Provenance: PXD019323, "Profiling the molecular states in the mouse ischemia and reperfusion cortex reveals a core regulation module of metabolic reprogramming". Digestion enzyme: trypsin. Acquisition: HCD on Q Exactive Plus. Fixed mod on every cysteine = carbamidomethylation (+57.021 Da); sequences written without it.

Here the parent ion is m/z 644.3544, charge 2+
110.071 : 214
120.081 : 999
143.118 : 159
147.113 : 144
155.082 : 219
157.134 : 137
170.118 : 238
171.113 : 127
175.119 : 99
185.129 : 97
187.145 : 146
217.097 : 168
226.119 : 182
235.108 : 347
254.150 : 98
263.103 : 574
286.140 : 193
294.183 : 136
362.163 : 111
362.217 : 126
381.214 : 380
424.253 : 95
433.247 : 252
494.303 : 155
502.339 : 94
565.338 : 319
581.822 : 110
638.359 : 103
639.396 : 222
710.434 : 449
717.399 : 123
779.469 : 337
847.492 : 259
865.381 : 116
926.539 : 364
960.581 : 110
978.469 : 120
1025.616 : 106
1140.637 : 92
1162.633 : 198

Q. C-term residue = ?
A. K, lysine.

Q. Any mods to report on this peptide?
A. Yes. To be listed: hydroxyisobutyrylation on K5.

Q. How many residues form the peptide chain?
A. The peptide has 10 residues.

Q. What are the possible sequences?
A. FDVFK(+86.04)AISFK, 90%

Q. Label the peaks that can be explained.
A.
147.113 → y1
294.183 → y2
381.214 → y3
494.303 → y4
565.338 → y5
779.469 → y6
926.539 → y7
1025.616 → y8
1140.637 → y9
263.103 → b2
235.108 → a2
157.134 → internal-AI-CO
185.129 → internal-AI
433.247 → internal-FK(+86.04)A
120.081 → Imm-F

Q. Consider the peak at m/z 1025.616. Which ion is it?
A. At m/z 1025.616 the ion is y8, which denotes the last 8 residues (VFKAISFK), charge 1+.

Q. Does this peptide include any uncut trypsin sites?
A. No site was missed.

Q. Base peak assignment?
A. m/z 120.081 is due to Imm-F, that is, the immonium ion of phenylalanine.